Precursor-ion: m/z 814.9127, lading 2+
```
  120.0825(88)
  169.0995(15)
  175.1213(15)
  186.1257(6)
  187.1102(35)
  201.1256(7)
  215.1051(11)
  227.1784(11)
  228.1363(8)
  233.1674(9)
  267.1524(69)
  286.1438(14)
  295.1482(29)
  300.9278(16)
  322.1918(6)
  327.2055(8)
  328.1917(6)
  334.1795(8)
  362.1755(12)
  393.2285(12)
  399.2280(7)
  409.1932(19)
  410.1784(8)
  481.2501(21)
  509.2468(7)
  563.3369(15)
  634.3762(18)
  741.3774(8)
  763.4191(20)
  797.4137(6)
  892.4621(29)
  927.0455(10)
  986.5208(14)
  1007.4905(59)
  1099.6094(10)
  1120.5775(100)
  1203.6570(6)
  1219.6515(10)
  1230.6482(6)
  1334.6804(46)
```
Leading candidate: FFN(deam)VLDEEAGLAFR
Posterior probability: 0.99
Modifications: deamidation on N3 | Calculated monoisotopic mass: 1627.7882 Da | Explained intensity: 78% | Residues the ladder does not order: G10-L11
Fragment ions: 120.0825 -> imm(F), 175.1213 -> y1, 187.1102 -> internal N(deam)V-CO, 215.1051 -> internal N(deam)V, 267.1524 -> a2, 295.1482 -> b2, 322.1918 -> y2, 328.1917 -> internal N(deam)VL, 362.1755 -> internal FN(deam)V, 393.2285 -> y3, 410.1784 -> b3, 481.2501 -> a4, 509.2468 -> b4, 563.3369 -> y5, 634.3762 -> y6, 741.3774 -> y13 2+, 763.4191 -> y7, 892.4621 -> y8, 1007.4905 -> y9, 1120.5775 -> y10, 1219.6515 -> y11, 1334.6804 -> y12

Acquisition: Conditions of this sample: material: bacterial cells; medium: meat simulation medium; time: exponential growth phase. Digested with trypsin. The mass spectrometer used was Q Exactive HF-X, with HCD as the fragmentation method.